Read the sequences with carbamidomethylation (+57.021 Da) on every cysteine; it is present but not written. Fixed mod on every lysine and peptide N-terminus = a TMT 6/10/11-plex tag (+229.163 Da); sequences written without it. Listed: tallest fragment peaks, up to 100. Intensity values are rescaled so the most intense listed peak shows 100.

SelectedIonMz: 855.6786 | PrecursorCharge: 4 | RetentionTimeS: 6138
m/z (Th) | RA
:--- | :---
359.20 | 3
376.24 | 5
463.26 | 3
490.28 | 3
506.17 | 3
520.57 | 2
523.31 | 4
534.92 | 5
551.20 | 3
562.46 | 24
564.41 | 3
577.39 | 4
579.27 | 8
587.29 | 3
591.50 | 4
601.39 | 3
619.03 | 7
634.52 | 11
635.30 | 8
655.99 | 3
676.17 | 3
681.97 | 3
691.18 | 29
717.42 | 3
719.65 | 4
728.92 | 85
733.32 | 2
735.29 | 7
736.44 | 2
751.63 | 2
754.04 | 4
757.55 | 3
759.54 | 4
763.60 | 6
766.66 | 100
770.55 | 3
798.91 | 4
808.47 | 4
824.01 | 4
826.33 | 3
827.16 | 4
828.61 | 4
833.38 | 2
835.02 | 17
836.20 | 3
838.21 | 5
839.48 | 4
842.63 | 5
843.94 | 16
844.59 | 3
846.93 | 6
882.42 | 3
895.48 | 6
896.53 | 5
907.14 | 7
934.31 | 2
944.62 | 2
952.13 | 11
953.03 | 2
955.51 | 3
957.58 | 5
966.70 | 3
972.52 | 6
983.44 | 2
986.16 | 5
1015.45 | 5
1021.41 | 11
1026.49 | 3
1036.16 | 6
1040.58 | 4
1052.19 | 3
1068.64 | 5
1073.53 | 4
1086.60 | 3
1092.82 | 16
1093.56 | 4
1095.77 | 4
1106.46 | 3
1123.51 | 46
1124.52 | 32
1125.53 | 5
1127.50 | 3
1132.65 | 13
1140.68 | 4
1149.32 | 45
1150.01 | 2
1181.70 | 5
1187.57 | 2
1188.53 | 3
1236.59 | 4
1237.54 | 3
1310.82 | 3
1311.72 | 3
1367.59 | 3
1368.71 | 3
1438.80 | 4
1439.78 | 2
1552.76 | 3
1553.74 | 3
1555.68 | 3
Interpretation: ENDEDDVHQRPLPQPALLPMSSNTFPSR (0.99)
PTMs: only the fixed ones | Elemental formula: C144[13C]4H232N41[15N]O49S | Error: +2.2 ppm | Explained intensity: 55% | From protein: Lymphocyte cytosolic protein 2 (LCP2, Q13094) | Protein's organism: Homo sapiens | Stretches of unproven order: E1-E4, D5-Q14, P15-A16, S22-T24, F25-R28
Matched peaks: 506.17 is y4 | 808.47 is y7 | 895.48 is y8 | 1026.49 is y9 | 1123.51 is y10 | 562.46 is y10^2 | 1236.59 is y11 | 759.54 is y14^2 | 717.42 is b4 | 952.13 is b14^2 | 691.18 is b16^3 | 1092.82 is b17^2 | 728.92 is b17^3 | 1149.32 is b18^2 | 766.66 is b18^3 | 1021.41 is y27^3 or b25^3 | 1124.52 is y10+i | 1237.54 is y11+i

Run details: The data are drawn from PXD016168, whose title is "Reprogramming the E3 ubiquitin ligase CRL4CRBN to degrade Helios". Organism of origin: Homo sapiens. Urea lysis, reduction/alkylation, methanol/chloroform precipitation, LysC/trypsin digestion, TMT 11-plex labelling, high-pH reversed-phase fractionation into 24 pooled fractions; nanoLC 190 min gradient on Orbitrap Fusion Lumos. Experimental condition: run type: fraction series; strain: Jurkat; material: cells; health: T-cell acute lymphoblastic leukemia cell line; time: 4 hours; tmt channels: vehicle (DMSO) x3, ALV1 1 µM, ALV2 1 µM; fraction: 4. The proteins were cleaved with trypsin. These are CID spectra acquired on Orbitrap Fusion Lumos. MS2 resolution: low (0.5 m/z tolerance).